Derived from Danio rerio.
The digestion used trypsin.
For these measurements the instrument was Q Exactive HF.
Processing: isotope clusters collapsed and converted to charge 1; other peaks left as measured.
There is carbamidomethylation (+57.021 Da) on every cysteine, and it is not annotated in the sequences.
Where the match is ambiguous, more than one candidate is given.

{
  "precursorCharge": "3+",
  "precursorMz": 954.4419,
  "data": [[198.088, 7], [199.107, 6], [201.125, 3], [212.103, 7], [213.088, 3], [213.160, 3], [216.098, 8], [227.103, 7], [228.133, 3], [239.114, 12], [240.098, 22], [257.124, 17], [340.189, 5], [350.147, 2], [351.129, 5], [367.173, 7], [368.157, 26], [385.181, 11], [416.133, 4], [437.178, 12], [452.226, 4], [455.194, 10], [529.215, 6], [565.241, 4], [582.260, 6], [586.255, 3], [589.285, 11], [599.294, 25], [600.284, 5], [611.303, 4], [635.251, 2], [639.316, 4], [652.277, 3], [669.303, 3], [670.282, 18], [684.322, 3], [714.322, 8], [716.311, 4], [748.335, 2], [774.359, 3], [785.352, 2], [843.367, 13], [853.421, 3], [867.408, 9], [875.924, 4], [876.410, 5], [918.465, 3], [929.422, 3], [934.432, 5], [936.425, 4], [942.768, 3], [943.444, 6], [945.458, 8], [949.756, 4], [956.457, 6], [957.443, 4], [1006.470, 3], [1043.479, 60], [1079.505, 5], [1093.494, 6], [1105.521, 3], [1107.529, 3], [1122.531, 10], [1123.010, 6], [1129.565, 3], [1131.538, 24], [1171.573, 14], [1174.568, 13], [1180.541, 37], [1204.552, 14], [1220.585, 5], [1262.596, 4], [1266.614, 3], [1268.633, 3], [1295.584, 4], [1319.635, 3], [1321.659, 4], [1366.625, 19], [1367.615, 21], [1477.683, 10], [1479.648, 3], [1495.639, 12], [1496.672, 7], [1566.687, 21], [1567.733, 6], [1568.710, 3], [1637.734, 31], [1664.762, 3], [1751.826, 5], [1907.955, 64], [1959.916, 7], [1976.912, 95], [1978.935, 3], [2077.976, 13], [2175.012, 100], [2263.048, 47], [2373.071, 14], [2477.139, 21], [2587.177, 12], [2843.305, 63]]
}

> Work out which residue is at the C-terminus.
R, arginine.

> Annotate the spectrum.
y3 = 452.226, y4 = 599.294, y5 = 714.322, y6 = 843.367, y7 = 956.457, y8 = 1043.479, y9 = 1180.541, y10 = 1366.625, y11 = 1495.639, y11^2+ = 748.335, y12 = 1566.687, y13 = 1637.734, y14^2+ = 875.924, y16 = 1976.912, y17 = 2077.976, y18 = 2175.012, y19^2+ = 1131.538, y21 = 2477.139, b2 = 257.124, b3 = 385.181, b5 = 600.284, b20 = 2263.048, y16-NH3 = 1959.916, y18-NH3^2+ = 1079.505, y19-H2O^2+ = 1122.531, y20-NH3 = 2373.071, y22-H2O = 2587.177, b2-H2O = 239.114, b2-NH3 = 240.098, b3-H2O = 367.173, b3-NH3 = 368.157, b4-NH3 = 455.194, b5-H2O = 582.260, b6-H2O = 669.303, b6-NH3 = 670.282, b8-H2O = 867.408, b10-H2O = 1093.494, b14-H2O = 1477.683, b15-NH3 = 1664.762, b20-H2O^2+ = 1123.010, internal QS-H2O = 198.088, internal PT = 199.107, internal SL = 201.125, internal QS = 216.098, internal PE = 227.103, internal PEI = 340.189, internal PEIAAE = 611.303

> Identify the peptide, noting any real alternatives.
QQQSQSPTPEIAAEWHSLEDFYNR, near certain

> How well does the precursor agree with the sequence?
Computed m/z 954.4424, giving -0.5 ppm error.

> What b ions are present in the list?
b2, b3, b5 and b20.

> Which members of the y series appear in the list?
y3, y4, y5, y6, y7, y8, y9, y10, y11, y12, y13, y14, y16, y17, y18, y19 and y21.